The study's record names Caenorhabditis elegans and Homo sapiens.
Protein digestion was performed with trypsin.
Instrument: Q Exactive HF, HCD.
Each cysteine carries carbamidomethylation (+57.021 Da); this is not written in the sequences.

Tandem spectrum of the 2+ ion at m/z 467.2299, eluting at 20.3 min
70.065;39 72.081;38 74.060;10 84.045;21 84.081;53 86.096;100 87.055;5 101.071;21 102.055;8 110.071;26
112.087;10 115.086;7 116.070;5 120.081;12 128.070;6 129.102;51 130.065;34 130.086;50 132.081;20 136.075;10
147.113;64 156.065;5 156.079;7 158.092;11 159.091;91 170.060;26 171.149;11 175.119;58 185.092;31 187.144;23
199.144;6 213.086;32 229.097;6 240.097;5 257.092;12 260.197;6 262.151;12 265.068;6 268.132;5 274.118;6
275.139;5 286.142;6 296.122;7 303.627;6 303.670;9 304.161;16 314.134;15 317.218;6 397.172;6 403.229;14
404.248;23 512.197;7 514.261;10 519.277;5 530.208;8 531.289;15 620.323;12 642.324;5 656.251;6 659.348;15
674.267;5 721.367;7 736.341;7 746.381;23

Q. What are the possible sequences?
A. {"DPTTDKEK": 0.90}

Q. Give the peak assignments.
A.
70.065  imm P
74.060  imm T
84.045  imm E-H2O
84.081  imm K-NH3
102.055  imm E
129.102  y(1)-H2O
130.086  y(1)-NH3
147.113  y(1)
185.092  a(2)
213.086  b(2)
286.142  a(3)
296.122  b(3)-H2O
314.134  b(3)
397.172  b(4)-H2O
404.248  y(3)
512.197  b(5)-H2O
519.277  y(4)
530.208  b(5)
620.323  y(5)
721.367  y(6)
Looks chimeric with: WSQQVER (2+, m/z 466.73): y(1) 175.119, b(2) 274.118, y(2) 304.161, y(3) 403.229, y(4) 531.289, y(5) 659.348, y(6) 746.381